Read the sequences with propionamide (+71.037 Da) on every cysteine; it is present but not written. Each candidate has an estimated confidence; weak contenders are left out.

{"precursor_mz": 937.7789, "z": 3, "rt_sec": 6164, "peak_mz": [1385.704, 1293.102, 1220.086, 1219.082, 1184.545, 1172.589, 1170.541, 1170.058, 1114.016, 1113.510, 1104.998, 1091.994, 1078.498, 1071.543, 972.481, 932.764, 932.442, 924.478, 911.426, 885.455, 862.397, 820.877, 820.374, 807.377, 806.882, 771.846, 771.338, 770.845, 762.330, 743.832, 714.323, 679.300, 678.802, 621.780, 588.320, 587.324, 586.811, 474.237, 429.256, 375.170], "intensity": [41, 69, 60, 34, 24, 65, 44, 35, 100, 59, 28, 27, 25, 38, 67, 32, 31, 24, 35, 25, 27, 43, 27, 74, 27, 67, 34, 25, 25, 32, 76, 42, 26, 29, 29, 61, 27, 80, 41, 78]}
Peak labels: 474.237 b4 | 375.170 b3 | 972.481 y7 | 1172.589 y9 | 587.324 b5 | 1385.704 y12 | 429.256 y3-NH3 | 1071.543 y8 | 1219.082 y21^2 | 586.811 y9^2 | 885.455 y6
Best hit: NIM[Oxidation]VIPDLYLNAGGVTVSYFEWLK with an iron(III) ion in place of three protons (+52.911 Da) (unlocalised) - low, 40%; alternatively other - low, 60%
Observed mass: 2810.315 Da

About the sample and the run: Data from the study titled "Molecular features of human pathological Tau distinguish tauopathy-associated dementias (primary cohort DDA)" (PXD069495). Species: Homo sapiens. The sample: material: cerebral cortex; clinical group: chronic traumatic encephalopathy; extract: sarkosyl-insoluble fraction. The protease here was trypsin. Analysis was carried out on timsTOF Pro.